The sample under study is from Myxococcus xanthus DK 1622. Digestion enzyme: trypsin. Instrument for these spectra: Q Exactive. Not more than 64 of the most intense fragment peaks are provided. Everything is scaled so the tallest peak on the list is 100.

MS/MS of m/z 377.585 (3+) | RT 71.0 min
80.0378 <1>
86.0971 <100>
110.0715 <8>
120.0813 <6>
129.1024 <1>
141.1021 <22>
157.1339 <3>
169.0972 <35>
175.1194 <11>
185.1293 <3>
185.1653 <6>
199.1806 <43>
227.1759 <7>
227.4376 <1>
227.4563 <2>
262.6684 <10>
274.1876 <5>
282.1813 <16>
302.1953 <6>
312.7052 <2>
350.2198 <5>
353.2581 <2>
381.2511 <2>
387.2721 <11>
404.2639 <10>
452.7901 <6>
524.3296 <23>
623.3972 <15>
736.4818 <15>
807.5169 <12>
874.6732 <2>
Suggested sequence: LLPALVHLVR, probability 99%
Modified residues: none | Chemical formula: C54H95N15O11 | Theoretical neutral mass: 1129.7335 Da | Explained intensity: 94% | Cleavages seen: 8 of 9 | Protein's organism: Myxococcus xanthus | Residues the ladder does not order: none
Annotation: 86.0971 (immonium L/I); 110.0715 (immonium H); 141.1021 (internal PA-CO); 157.1339 (internal AL-CO); 169.0972 (internal PA); 175.1194 (y1); 185.1293 (internal AL); 199.1806 (a2); 227.1759 (b2); 262.6684 (y4²⁺); 274.1876 (y2); 282.1813 (internal LPA); 302.1953 (y8³⁺); 350.2198 (internal LVH); 381.2511 (internal PALV); 387.2721 (y3); 404.2639 (y7²⁺); 452.7901 (y8²⁺); 524.3296 (y4); 623.3972 (y5); 736.4818 (y6); 807.5169 (y7)